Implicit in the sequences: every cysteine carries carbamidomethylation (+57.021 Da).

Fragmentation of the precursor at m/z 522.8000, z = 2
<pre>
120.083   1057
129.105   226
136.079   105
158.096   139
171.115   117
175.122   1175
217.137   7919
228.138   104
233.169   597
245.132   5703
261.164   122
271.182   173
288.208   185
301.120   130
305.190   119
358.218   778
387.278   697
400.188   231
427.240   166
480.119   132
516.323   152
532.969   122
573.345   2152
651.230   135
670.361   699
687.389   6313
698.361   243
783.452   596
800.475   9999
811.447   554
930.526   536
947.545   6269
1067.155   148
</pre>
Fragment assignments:
800.475  y7
217.137  a2
687.389  y6
947.545  y8
245.132  b2
573.345  y5
175.122  y1
120.083  F immonium
358.218  b3
670.361  y6-NH3
387.278  y3
233.169  internal FL-CO
783.452  y7-NH3
930.526  y8-NH3
400.188  internal NGEV
288.208  y2
271.182  y2-NH3
516.323  y4
158.096  y1-NH3
301.120  internal NGE
261.164  internal FL
228.138  internal LN
Ranking:
1. PFLNGEVIR (secure)
PTMs: none
Formula: C48H77N13O13
Monoisotopic mass: 1043.5764 Da
Precursor error: +8.7 ppm
Explained intensity: 96%
Observed mass: 1043.585 Da
Order not shown by the fragments: none

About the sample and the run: Source organism: Homo sapiens. The data were collected using HCD fragmentation.